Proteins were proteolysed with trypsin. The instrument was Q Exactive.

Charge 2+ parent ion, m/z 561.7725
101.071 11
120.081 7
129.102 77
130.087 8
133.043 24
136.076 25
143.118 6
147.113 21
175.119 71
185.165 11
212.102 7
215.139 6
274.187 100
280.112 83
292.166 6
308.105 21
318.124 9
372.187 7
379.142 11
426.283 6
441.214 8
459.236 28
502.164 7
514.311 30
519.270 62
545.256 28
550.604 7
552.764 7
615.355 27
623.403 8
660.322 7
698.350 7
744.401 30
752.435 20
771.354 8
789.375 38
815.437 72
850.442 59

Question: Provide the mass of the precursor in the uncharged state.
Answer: 1121.530 Da; that is (m/z − 1.00728) times 2.

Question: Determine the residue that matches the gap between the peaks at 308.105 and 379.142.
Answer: A gap of 71.037 fits alanine (A), residue mass 71.037.

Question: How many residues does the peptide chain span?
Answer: It contains 9 residues.

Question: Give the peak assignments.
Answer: 175.119 is y1, 514.311 is y4, 615.355 is y5, 744.401 is y6, 815.437 is y7, 308.105 is b2, 379.142 is b3, 133.043 is a1, 280.112 is a2, 552.764 is parent-H2O²⁺, 120.081 is imm F

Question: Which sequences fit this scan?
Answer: C[+57.0215]FAETPNKR (near certain, 99%)

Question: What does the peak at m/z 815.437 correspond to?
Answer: Peak m/z 815.437 -> y7: the last 7 residues (AETPNKR), charge 1+.

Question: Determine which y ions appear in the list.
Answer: y1, y4, y5, y6 and y7.